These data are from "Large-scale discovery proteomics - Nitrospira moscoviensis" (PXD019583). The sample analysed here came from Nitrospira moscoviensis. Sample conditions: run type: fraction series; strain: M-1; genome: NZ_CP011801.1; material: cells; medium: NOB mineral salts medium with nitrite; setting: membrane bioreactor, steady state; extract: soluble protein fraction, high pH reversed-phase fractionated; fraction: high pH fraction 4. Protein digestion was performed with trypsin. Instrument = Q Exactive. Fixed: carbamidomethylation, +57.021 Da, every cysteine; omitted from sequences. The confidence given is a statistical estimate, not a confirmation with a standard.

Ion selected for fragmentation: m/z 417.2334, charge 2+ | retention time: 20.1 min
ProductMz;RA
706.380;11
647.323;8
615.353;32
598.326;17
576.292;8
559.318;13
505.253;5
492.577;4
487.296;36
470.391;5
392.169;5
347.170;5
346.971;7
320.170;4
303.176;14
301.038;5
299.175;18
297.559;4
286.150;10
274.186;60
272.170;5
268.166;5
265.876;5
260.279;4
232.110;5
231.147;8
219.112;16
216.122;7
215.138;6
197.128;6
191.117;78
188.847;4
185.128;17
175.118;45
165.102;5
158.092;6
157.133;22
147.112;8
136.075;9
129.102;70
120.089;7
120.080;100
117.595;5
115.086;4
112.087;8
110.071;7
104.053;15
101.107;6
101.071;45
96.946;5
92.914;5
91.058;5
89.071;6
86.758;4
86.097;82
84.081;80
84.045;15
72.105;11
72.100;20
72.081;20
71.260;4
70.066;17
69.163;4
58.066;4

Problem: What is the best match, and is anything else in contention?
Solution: AFQAIQR (85%)

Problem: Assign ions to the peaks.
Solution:
ion	m/z
immonium Q-NH3	84.045
immonium L/I	86.097
immonium Q	101.071
immonium R-NH3	112.087
immonium F	120.080
internal AI-CO	157.133
y1-NH3	158.092
y1	175.118
internal AI	185.128
a2	191.117
b2	219.112
y2-NH3	286.150
y2	303.176
b3	347.170
y4	487.296
y5-NH3	598.326
y5	615.353